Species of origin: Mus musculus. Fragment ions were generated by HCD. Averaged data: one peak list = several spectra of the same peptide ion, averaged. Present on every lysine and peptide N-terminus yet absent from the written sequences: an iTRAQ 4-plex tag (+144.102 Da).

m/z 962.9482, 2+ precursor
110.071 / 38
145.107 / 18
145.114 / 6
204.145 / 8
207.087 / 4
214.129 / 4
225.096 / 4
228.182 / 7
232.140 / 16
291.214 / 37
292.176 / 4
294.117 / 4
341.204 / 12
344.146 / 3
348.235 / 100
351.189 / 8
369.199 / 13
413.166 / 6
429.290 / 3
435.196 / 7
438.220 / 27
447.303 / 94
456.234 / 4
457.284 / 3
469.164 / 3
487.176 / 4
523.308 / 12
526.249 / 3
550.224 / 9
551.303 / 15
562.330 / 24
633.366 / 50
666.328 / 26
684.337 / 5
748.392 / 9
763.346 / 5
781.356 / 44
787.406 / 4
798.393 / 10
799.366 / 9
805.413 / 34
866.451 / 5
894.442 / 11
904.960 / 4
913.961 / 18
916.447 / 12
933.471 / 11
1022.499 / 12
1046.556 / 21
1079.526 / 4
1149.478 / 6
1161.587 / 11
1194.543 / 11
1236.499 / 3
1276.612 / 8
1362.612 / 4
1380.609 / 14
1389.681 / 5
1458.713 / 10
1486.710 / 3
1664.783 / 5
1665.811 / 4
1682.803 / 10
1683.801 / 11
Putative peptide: SHS[+79.9663]LDDLQGDADVGK (0.99)
Monoisotopic mass: 1923.8819 Da; Bonds covered: 14 of 14; Source protein: SAM and SH3 domain-containing protein 1 (Sash1, P59808); Organism: Mus musculus
Assignments: 348.24 -> y2, 447.30 -> y3, 633.37 -> y5, 781.36 -> b6-H3PO4, 110.07 -> Imm-H, 291.21 -> y1, 805.41 -> y7, 438.22 -> b3-H3PO4, 666.33 -> b5-H3PO4, 562.33 -> y4, 1046.56 -> y9, 145.11 -> intact tag, 913.96 -> parent-H3PO4++, 232.14 -> b1, 551.30 -> b4-H3PO4, 1380.61 -> b12-H3PO4, 369.20 -> b2, 916.45 -> y8-NH3, 1022.50 -> b8-H3PO4, 341.20 -> a2, 1194.54 -> b10-H3PO4, 1161.59 -> y10, 933.47 -> y8, 894.44 -> b7-H3PO4, 1458.71 -> y13-H3PO4, 798.39 -> y14-H3PO4++, 748.39 -> y6, 204.15 -> a1, 1276.61 -> y11, 351.19 -> b2-H2O, 1389.68 -> y12, 1079.53 -> b9-H3PO4, 787.41 -> y7-H2O, 344.15 -> LDD internal, 429.29 -> y3-H2O